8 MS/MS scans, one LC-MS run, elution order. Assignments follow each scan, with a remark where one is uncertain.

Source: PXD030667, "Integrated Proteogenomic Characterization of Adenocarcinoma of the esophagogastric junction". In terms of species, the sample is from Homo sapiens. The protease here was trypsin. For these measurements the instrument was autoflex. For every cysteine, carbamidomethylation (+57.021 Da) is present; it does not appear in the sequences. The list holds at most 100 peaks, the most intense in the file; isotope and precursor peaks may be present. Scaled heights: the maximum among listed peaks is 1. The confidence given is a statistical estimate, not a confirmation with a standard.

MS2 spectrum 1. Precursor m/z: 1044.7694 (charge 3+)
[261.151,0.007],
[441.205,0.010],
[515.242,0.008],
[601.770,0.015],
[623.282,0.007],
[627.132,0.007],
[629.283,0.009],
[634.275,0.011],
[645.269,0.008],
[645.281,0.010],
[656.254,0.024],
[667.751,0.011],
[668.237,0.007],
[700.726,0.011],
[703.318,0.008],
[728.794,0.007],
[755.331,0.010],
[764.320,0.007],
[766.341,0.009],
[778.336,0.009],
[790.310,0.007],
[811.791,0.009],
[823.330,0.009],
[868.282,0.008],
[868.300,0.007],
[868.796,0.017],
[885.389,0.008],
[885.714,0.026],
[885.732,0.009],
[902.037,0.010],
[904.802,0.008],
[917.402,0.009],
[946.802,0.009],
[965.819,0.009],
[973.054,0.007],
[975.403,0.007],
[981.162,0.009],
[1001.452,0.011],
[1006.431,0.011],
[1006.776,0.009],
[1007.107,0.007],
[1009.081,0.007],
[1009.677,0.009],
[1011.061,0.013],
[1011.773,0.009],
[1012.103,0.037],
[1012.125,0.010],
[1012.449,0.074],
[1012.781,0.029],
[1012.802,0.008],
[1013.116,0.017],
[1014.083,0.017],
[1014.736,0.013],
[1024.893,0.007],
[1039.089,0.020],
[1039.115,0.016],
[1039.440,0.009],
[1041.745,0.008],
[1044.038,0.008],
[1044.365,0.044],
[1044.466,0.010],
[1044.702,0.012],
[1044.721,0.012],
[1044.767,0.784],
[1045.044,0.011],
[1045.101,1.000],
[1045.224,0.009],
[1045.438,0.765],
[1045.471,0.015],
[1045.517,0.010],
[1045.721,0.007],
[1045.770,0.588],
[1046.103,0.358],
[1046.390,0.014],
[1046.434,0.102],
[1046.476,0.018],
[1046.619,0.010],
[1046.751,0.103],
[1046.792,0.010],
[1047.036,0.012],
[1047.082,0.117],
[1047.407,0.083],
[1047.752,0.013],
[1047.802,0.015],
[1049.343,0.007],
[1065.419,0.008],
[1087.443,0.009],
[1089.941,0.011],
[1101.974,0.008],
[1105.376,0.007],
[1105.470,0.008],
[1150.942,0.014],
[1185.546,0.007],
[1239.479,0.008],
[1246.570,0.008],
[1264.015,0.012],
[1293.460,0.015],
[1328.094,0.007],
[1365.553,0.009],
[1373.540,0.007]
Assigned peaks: y10 (1046.476) | y14^2+ (728.794) | y15^2+ (778.336) | y27^2+ (1373.540) | b4 (515.242) | y12-98^2+ (601.770) | y18-98^2+ (917.402) | y22-17^2+ (1150.942) | parent-98^3+ (1012.103) | parent-17^3+ (1039.089) | parent^3+ (1044.767) | parent^3+ iso1 (1045.101) | parent^3+ iso2 (1045.438)
Peptide call: KEEQAASAAAEDTCDVGVSS[Phospho]DDDKGAQAAR (about even) or KEEQAASAAAEDTCDVGVS[Phospho]SDDDKGAQAAR (less likely)
The fragments leave the site open.
Neutral mass: 3131.286 Da

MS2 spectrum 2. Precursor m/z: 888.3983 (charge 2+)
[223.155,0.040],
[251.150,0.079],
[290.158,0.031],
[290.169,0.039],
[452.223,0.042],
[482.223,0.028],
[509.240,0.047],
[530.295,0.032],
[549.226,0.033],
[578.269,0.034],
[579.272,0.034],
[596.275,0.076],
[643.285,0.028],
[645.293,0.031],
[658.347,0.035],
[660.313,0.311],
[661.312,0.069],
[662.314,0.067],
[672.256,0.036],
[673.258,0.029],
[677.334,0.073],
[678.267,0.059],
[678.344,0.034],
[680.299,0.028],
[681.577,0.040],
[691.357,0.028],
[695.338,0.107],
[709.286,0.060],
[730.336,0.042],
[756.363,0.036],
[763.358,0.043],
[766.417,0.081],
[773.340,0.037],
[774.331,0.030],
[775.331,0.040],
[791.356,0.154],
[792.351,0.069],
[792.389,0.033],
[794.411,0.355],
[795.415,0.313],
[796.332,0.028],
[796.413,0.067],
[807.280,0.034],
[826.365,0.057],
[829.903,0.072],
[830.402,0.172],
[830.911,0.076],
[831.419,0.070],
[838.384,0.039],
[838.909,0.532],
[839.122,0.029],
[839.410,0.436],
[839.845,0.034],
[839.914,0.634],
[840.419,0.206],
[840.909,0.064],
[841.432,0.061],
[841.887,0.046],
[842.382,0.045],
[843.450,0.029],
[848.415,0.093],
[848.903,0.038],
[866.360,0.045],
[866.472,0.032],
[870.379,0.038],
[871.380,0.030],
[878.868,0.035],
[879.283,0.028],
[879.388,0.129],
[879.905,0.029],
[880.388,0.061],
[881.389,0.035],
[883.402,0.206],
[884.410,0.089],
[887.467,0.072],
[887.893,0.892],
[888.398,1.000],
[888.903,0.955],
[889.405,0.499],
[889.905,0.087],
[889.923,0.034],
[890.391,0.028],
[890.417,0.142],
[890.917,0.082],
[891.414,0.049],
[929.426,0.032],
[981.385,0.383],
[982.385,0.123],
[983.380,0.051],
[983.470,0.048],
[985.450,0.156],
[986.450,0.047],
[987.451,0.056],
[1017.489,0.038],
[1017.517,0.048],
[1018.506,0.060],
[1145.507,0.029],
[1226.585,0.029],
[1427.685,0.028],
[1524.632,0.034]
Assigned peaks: b4 (549.226) | b5 (678.267) | b6 (791.356) | b8 (985.450) | y8-18 (870.379) | b6-18 (773.340) | b6-17 (774.331) | a6 (763.358) | parent-18^2+ (879.388) | parent-17^2+ (879.905) | parent^2+ (888.398) | y8-18 iso1 (871.380) | parent^2+ iso1 (888.903) | parent^2+ iso2 (889.405) | parent^2+ iso3 (889.905) | b8 iso1 (986.450) | b8 iso2 (987.451)
Peptide call: YQEQELPPS[Phospho]PPSAPR (less likely) or YQEQELPPSPPS[Phospho]APR (less likely)
The fragments leave the site open.
Neutral mass: 1774.782 Da

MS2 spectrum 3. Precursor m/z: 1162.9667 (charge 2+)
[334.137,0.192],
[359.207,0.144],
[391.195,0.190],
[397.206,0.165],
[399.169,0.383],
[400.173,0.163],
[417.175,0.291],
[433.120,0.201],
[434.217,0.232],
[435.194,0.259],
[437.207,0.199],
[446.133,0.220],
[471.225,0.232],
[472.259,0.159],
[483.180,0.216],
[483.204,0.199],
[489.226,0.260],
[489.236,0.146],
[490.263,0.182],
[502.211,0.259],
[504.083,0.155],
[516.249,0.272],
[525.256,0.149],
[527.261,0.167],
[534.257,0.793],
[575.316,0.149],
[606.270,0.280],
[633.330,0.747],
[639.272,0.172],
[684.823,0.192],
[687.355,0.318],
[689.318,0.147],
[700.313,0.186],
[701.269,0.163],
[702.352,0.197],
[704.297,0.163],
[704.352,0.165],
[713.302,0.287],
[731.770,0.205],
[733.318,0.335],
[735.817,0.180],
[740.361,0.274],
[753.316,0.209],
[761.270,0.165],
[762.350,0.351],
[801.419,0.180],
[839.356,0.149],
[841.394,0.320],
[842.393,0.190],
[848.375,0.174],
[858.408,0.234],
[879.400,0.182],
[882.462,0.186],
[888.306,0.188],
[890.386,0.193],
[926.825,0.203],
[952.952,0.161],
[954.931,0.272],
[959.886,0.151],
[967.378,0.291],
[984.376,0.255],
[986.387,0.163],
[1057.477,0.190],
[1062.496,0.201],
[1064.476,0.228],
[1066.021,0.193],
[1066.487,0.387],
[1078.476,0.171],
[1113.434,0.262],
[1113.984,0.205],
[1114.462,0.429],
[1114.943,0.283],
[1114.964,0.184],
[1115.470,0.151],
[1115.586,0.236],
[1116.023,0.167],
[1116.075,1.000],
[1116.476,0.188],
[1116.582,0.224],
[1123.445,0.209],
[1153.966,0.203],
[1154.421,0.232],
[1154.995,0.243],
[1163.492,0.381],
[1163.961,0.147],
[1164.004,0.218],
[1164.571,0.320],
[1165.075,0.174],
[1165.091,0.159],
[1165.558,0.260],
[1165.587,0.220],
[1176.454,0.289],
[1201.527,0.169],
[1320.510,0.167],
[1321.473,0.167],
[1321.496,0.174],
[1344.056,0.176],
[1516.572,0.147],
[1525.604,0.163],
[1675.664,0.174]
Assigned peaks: y5 (606.270) | y11 (1176.454) | y13 (1320.510) | b3 (334.137) | b4 (435.194) | b5 (534.257) | b6 (633.330) | b7 (704.352) | b11 (1062.496) | y4-17 (502.211) | y7-17 (733.318) | y9-98 (890.386) | y11-98 (1078.476) | b4-18 (417.175) | b5-18 (516.249) | b9-18 (858.408) | parent-98^2+ (1113.984) | parent-18^2+ (1153.966)
Peptide call: ADFTVVAGDEGSSTT[Phospho]GGSSEENK (less likely) or ADFTVVAGDEGSSTTGGS[Phospho]SEENK (less likely) or ADFTVVAGDEGSSTTGGSS[Phospho]EENK (less likely)
The fragments leave the site open.
Neutral mass: 2323.919 Da

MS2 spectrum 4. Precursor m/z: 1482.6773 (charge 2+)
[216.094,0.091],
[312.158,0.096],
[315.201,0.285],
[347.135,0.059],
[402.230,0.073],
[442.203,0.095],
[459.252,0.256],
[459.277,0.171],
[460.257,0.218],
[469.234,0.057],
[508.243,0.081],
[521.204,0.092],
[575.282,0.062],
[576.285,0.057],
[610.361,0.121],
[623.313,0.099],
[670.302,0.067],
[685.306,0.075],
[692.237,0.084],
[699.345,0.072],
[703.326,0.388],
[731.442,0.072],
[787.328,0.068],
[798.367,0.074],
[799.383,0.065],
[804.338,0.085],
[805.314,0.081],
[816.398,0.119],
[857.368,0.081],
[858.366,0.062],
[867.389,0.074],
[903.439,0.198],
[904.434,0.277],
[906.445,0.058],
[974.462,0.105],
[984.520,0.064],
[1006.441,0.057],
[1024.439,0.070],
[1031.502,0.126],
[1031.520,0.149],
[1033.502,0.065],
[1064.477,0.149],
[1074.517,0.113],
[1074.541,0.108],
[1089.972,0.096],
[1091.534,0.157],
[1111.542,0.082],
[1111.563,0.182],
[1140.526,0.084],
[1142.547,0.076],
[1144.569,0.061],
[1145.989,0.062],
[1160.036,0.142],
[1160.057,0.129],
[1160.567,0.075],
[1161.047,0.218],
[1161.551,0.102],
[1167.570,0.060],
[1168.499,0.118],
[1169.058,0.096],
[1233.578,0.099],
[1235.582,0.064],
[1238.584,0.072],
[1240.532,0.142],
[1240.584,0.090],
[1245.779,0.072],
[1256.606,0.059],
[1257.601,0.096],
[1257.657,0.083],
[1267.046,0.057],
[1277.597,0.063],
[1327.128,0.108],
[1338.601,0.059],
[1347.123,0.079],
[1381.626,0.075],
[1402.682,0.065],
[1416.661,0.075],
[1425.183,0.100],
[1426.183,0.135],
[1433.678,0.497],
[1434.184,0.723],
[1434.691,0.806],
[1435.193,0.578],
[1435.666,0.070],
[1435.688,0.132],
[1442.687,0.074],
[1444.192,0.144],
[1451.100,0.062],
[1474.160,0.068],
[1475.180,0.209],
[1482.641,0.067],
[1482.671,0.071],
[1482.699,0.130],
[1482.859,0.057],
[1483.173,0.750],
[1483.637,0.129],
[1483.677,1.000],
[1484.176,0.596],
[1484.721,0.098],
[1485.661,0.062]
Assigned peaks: y3 (315.201) | y4 (402.230) | y5 (459.252) | y7 (703.326) | y8 (816.398) | y9 (903.439) | y10 (1031.502) | y12 (1256.606) | y21^2+ (1160.057) | b2 (216.094) | b8 (804.338) | b11 (1240.532) | y7-18 (685.306) | y8-17 (799.383) | y12-18 (1238.584) | b11-98 (1142.547) | parent-98^2+ (1433.678) | parent^2+ (1482.671) | y21^2+ iso1 (1160.567) | parent-98^2+ iso1 (1434.184) | parent-98^2+ iso2 (1434.691) | parent-98^2+ iso3 (1435.193)
Peptide call: SQVSEDGTLRS[Phospho]LEPEPQQSLEDGSPAK (about even) or S[Phospho]QVSEDGTLRSLEPEPQQSLEDGSPAK (about even)
The fragments leave the site open.
Neutral mass: 2963.340 Da

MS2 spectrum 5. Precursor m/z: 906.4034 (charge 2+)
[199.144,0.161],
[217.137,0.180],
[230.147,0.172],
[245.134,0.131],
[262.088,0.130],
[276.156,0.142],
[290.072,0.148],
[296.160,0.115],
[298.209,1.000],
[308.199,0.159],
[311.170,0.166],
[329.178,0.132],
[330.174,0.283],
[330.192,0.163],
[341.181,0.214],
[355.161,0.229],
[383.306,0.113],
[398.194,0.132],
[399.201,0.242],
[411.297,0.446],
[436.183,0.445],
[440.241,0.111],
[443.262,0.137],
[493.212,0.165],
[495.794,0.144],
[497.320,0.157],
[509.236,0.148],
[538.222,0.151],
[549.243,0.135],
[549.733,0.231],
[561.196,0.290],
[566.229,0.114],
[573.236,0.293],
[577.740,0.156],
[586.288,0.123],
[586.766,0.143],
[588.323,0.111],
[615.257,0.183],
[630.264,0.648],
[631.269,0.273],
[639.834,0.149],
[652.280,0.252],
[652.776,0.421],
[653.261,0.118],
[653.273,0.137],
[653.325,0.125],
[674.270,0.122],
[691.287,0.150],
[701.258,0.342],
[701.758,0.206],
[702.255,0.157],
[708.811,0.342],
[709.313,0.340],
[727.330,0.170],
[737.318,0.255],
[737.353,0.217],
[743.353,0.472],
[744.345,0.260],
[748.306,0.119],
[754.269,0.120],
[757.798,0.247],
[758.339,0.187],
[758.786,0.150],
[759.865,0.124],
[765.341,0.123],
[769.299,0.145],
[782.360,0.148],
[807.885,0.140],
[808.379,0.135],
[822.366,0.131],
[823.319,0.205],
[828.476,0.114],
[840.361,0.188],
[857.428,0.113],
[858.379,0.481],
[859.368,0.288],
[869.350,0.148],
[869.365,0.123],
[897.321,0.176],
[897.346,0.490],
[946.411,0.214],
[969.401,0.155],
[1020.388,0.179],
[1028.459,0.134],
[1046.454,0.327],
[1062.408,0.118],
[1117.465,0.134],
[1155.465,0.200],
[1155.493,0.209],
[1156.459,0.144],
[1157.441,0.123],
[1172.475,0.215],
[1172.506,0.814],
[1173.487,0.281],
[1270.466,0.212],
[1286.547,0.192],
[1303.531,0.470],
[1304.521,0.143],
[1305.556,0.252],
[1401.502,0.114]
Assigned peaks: y2 (276.156) | y3 (436.183) | y4 (573.236) | y5 (630.264) | y6 (743.353) | y7 (858.379) | y9 (1046.454) | y11 (1270.466) | y12 (1401.502) | y12^2+ (701.258) | y13^2+ (757.798) | b2 (199.144) | b3 (298.209) | b4 (411.297) | y7-18 (840.361) | y9-18 (1028.459) | y11-98 (1172.506) | y12-98 (1303.531) | y12-98^2+ (652.280) | y13-98^2+ (708.811) | y14-98^2+ (758.339) | y15-98^2+ (807.885) | b13-98^2+ (639.834) | parent-98^2+ (857.428) | y5 iso1 (631.269) | y12^2+ iso1 (701.758) | y12^2+ iso2 (702.255) | y13-98^2+ iso1 (709.313)
Peptide call: VVVLMGS[Phospho]TSDLGHCEK (highly likely)
Calculated monoisotopic mass: 1810.7995 Da; Backbone bonds with an ion: 11 of 15; Neutral mass: 1810.792 Da

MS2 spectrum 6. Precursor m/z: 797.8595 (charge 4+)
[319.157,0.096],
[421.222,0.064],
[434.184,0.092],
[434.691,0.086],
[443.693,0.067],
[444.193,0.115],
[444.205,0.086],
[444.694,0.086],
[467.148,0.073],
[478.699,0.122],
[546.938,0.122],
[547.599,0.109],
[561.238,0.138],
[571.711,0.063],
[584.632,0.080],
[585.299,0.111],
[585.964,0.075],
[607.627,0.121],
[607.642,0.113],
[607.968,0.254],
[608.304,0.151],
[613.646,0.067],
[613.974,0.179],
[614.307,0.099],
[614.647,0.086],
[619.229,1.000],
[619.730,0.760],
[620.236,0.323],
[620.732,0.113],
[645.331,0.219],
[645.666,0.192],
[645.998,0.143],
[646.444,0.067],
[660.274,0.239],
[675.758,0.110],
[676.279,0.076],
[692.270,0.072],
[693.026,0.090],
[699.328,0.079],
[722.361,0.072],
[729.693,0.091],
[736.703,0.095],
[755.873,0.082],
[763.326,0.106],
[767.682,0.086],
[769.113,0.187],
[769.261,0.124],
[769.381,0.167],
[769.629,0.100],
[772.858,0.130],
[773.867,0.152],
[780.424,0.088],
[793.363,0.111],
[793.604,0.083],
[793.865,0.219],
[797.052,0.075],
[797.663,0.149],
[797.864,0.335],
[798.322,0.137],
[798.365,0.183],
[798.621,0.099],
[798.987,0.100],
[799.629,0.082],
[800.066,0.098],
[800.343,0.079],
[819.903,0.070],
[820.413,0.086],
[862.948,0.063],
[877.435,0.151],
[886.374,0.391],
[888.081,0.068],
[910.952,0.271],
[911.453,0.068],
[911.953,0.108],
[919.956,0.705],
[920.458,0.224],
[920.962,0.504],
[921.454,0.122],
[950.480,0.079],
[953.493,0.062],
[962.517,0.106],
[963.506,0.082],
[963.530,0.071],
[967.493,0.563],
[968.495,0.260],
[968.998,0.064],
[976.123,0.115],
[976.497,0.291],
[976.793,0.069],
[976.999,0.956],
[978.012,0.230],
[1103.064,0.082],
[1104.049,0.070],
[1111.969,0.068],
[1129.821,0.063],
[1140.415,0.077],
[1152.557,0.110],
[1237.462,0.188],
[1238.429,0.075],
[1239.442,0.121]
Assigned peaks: y3 (319.157) | y4 (434.184) | y6 (660.274) | y8 (886.374) | y8^2+ (443.693) | y10 (1140.415) | y11 (1237.462) | y11^2+ (619.229) | y21^3+ (767.682) | b13^2+ (699.328) | b14^2+ (755.873) | b15^2+ (819.903) | b15^3+ (546.938) | b16^3+ (584.632) | b17^2+ (919.956) | b17^3+ (613.646) | b18^2+ (976.497) | b17-18^2+ (910.952) | b18-18^2+ (967.493) | b21-98^2+ (1103.064) | parent-18^4+ (793.363) | parent-17^4+ (793.604) | parent^4+ (797.864) | y11^2+ iso1 (619.730) | y11^2+ iso2 (620.236) | y11^2+ iso3 (620.732) | b17-18^2+ iso1 (911.453) | b17-18^2+ iso2 (911.953) | b17^2+ iso1 (920.458)
Peptide call: LLHQHDGSGSLHDIQLSLPSS[Phospho]PEPEDGDK (more likely than not) or LLHQHDGSGSLHDIQLSLPS[Phospho]SPEPEDGDK (less likely)
The fragments leave the site open.
Neutral mass: 3187.409 Da

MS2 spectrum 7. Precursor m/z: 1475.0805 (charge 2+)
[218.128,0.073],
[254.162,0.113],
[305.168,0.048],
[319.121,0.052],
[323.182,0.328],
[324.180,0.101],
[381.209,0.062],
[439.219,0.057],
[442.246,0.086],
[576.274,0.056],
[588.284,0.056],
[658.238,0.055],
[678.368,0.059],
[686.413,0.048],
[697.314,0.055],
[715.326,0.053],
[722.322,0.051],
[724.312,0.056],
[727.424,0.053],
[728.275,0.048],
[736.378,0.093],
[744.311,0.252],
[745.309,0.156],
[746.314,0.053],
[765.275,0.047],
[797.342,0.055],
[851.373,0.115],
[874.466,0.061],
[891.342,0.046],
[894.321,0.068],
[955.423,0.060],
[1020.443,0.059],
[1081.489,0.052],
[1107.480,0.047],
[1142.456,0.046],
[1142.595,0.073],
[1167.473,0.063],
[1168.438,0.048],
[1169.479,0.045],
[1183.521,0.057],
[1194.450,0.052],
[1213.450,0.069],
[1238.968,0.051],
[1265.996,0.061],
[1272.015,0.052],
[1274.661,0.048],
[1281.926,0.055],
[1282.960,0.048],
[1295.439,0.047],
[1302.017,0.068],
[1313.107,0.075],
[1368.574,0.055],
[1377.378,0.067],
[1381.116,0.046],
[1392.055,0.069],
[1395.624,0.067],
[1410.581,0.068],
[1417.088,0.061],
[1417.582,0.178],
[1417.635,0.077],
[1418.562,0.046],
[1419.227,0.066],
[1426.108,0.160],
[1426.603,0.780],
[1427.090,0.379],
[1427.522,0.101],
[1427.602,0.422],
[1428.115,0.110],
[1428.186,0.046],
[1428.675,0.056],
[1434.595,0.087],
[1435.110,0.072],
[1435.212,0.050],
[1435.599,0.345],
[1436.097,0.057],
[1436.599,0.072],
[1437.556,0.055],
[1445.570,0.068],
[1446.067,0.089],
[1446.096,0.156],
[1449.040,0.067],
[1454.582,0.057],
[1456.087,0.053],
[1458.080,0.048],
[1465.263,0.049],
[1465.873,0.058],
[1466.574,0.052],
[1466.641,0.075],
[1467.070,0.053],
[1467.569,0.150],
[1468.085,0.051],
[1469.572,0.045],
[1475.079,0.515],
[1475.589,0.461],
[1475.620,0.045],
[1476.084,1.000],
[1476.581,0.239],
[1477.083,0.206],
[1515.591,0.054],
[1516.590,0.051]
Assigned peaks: y6 (724.312) | y13 (1434.595) | b2 (254.162) | b6 (744.311) | b9 (1142.456) | b12 (1515.591) | y8-17 (955.423) | b3-98 (323.182) | b12-98 (1417.582) | parent-98^2+ (1426.108) | parent-17^2+ (1466.574) | b6 iso1 (745.309) | b6 iso2 (746.314) | parent-17^2+ iso1 (1467.070) | parent-17^2+ iso2 (1467.569) | b12 iso1 (1516.590)
Peptide call: RPS[Phospho]PPEPWDEEDGASCSTFFGSEER (highly likely)
Calculated monoisotopic mass: 2948.1596 Da; Backbone bonds with an ion: 5 of 24; Neutral mass: 2948.146 Da

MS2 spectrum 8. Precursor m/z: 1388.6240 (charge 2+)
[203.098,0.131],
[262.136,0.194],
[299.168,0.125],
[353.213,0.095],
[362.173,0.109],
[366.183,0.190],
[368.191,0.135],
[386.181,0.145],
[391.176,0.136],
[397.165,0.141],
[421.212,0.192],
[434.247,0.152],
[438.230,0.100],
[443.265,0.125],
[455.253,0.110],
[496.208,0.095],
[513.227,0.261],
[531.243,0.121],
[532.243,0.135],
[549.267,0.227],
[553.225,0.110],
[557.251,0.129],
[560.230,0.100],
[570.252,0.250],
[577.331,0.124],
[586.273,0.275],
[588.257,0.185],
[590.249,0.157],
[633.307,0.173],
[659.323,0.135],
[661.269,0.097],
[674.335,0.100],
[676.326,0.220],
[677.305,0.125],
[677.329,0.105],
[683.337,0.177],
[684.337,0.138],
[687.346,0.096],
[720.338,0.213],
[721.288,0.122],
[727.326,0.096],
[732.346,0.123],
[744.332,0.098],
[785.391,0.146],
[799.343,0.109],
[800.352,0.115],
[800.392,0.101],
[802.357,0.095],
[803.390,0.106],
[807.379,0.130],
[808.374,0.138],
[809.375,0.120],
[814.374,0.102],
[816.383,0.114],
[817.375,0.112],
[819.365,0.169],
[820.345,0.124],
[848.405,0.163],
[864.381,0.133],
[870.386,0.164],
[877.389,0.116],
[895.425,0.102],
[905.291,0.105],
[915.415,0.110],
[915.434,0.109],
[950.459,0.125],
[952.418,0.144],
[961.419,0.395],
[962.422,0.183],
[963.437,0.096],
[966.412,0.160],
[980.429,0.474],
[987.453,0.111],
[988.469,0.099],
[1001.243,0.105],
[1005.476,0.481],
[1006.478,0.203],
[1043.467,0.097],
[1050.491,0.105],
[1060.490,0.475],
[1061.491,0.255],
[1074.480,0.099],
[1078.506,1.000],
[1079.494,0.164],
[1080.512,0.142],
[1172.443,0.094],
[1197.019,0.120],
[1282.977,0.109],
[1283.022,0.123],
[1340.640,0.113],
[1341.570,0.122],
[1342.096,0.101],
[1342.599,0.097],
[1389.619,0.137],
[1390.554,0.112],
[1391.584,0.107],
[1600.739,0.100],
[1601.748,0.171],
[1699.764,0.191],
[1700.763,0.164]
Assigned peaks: y2 (262.136) | y3 (391.176) | y5 (633.307) | y6 (720.338) | y7 (807.379) | y9 (1005.476) | b5 (531.243) | b6 (588.257) | b8 (816.383) | b10 (1078.506) | y9-18 (987.453) | y10-98 (1074.480) | y16-98 (1600.739) | b5-18 (513.227) | b6-18 (570.252) | b7-18 (683.337) | b8-17 (799.343) | b9-18 (961.419) | b10-18 (1060.490) | b7-18 iso1 (684.337) | b9-18 iso1 (962.422) | y9 iso1 (1006.478) | b10-18 iso1 (1061.491) | y16-98 iso1 (1601.748)
Peptide call: TEATQGLDYVPSAGTIS[Phospho]PTSSLEEDK (more likely than not) or TEATQGLDYVPS[Phospho]AGTISPTSSLEEDK (less likely)
The fragments leave the site open.
Neutral mass: 2775.233 Da